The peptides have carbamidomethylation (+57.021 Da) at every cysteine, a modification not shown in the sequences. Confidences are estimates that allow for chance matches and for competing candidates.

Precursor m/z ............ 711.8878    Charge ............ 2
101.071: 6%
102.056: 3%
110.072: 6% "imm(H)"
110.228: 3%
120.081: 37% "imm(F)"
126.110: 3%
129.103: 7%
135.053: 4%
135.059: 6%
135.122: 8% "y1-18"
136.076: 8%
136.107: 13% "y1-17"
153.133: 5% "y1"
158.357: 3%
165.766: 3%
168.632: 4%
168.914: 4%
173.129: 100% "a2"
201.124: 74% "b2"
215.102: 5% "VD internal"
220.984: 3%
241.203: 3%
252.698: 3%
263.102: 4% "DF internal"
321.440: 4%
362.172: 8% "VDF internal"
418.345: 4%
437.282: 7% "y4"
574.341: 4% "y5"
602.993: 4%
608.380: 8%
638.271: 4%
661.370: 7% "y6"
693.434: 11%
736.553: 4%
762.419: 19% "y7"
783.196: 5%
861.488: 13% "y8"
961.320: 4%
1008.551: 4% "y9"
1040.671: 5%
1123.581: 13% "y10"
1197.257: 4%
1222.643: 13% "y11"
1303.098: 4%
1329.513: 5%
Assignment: SIVDFVTSHGNIK[Label:13C(6)]
Reliability: 99%
Modified residues: a heavy SILAC label on K13; Precursor mass error: +0.0 ppm; Share of listed intensity explained: 73%; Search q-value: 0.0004; From protein: Carboxypeptidase A1 (Cpa1, Q7TPZ8); Residues: 288-300; Protein's organism: Mus musculus; Order not shown by the fragments: S1-I2, G10-I12

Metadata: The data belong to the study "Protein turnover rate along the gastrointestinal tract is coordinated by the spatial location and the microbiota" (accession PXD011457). Sample organism: Mus musculus. Enzyme used for proteolysis: trypsin. Fragmentation by HCD.